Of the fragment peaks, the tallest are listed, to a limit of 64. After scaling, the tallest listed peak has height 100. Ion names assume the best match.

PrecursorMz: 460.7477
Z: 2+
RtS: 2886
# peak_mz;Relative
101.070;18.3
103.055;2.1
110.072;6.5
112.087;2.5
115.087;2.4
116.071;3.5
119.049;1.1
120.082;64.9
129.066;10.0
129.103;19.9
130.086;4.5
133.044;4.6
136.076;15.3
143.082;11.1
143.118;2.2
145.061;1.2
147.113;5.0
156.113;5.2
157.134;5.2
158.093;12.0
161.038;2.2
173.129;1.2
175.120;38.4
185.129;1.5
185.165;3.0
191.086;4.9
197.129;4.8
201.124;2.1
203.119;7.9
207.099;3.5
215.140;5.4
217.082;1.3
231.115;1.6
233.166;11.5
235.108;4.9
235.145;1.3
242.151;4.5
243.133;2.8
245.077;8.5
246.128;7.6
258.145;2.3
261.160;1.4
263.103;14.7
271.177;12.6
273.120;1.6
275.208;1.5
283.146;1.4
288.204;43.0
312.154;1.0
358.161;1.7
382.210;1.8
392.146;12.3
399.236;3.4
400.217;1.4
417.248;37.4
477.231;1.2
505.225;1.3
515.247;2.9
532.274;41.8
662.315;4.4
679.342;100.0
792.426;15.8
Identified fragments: a2 101.07 | imm. R-NH3 112.09 | imm. F 120.08 | b2 129.07 | internal AI-CO 157.13 | y1-NH3 158.09 | y1 175.12 | internal AI 185.13 | internal EL-CO 215.14 | internal DE-CO 217.08 | internal IF-CO 233.17 | internal FD-CO 235.11 | b3 242.15 | internal EL 243.13 | internal DE 245.08 | internal IF 261.16 | internal FD 263.10 | y2-NH3 271.18 | y2 288.20 | internal DEL 358.16 | internal FDE 392.15 | y3-H2O 399.24 | y3-NH3 400.22 | y3 417.25 | y4-NH3 515.25 | y4 532.27 | y5-NH3 662.32 | y5 679.34 | y6 792.43
Peptide candidates:
* GAIFDELR (prob. 0.99)
Mods: none; Precursor error: +4.9 ppm; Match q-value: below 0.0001; Measured neutral mass: 919.481 Da; Residues the ladder does not order: G1-A2

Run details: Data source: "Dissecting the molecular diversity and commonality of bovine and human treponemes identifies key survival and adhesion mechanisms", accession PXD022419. Conditions of this sample: material: cell pellet. The proteins were cleaved with trypsin. Measurements were performed with Q Exactive as the instrument.